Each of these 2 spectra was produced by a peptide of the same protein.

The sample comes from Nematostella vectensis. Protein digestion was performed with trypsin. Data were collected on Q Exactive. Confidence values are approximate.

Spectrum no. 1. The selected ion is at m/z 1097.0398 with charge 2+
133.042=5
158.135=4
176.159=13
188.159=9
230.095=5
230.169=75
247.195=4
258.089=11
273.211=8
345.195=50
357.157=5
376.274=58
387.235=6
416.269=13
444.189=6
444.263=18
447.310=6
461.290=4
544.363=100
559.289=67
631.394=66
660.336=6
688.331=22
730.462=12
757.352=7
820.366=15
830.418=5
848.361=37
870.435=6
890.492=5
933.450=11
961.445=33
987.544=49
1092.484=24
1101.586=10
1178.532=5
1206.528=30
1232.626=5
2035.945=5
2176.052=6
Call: (+229.16)-DVDEC(+57.02)LMNPC(+57.02)VSPAK(+229.16)
Probability correct: 99%
Marked peaks: 376.274: y1 | 447.310: y2 | 544.363: y3 | 631.394: y4 | 730.462: y5 | 890.492: y6 | 987.544: y7 | 1101.586: y8 | 1232.626: y9 | 345.195: b1 | 444.263: b2 | 559.289: b3 | 688.331: b4 | 848.361: b5 | 961.445: b6 | 1092.484: b7 | 1206.528: b8 | 416.269: a2 | 660.336: a4 | 820.366: a5 | 933.450: a6 | 1178.532: a8 | 230.095: internal-PC(+57.02)-CO | 258.089: internal-PC(+57.02) | 357.157: internal-PC(+57.02)V | 444.189: internal-PC(+57.02)VS | 133.042: imm(C(cam)) | 230.169: tag ion

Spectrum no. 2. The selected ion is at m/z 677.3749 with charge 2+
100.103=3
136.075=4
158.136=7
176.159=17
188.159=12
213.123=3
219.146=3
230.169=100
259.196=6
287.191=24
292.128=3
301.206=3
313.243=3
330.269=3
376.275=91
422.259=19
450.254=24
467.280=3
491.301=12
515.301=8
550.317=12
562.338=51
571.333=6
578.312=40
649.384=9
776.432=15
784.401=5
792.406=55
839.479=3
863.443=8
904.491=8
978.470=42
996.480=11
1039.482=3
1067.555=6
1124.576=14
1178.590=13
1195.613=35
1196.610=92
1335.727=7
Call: (+229.16)-GYQVDADK(+229.16)
Probability correct: 99%
Marked peaks: 376.275: y1 | 491.301: y2 | 562.338: y3 | 776.432: y5 | 904.491: y6 | 1067.555: y7 | 287.191: b1 | 450.254: b2 | 578.312: b3 | 792.406: b5 | 863.443: b6 | 978.470: b7 | 259.196: a1 | 422.259: a2 | 550.317: a3 | 292.128: internal-YQ | 136.075: imm(Y) | 230.169: tag ion

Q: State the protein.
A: Uncharacterized protein (NEMVEDRAFT_v1g212, A7SBZ1).

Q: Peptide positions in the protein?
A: DVDECLMNPCVSPAK (40-54), GYQVDADK (697-704).

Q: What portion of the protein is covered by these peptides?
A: 23 out of 727 residues (3%).